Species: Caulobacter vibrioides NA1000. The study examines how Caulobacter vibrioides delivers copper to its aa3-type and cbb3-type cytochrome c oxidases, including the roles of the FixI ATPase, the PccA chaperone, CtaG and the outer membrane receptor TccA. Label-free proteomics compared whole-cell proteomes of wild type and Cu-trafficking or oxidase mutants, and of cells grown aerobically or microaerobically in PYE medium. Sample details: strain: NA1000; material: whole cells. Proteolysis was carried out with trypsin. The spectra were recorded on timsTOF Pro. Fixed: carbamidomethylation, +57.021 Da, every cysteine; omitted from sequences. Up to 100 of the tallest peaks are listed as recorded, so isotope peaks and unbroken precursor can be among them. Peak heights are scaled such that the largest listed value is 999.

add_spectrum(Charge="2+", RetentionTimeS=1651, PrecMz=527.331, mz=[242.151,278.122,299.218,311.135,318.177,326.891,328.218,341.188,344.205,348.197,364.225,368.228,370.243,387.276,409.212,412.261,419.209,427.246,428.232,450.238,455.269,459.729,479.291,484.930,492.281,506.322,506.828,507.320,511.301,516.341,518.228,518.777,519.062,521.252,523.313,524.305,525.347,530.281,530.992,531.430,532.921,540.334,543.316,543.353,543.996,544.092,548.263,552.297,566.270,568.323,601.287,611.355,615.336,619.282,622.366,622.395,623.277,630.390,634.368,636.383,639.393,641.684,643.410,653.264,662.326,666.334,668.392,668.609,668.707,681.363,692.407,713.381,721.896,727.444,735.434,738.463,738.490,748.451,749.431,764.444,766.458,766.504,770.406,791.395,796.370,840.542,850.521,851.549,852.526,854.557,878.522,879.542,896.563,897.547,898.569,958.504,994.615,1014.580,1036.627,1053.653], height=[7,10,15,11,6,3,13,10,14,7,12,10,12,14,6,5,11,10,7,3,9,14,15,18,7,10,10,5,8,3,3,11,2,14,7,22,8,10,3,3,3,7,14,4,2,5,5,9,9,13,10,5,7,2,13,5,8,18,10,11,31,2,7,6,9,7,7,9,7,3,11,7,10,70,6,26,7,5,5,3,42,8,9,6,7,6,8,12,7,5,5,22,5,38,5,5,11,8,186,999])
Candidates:
  RGLPSGVVLR [90%]
Calculated monoisotopic mass: 1052.6455 Da
Explained intensity: 62%
Bond coverage: 9 of 9
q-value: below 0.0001
Taxon: Caulobacter vibrioides
Precursor neutral mass: 1052.647 Da
Assigned peaks:
a3 299.218
y7^2 364.225
y3-NH3 370.243
y3 387.276
y8-NH3^2 412.261
b5 511.301
y5 543.353
b6 568.323
y6 630.390
y7 727.444
a8 738.463
b8-H2O 748.451
b8-NH3 749.431
b8 766.458
y8 840.542
a9 851.549
b9 879.542
y9 897.547
parent 1053.653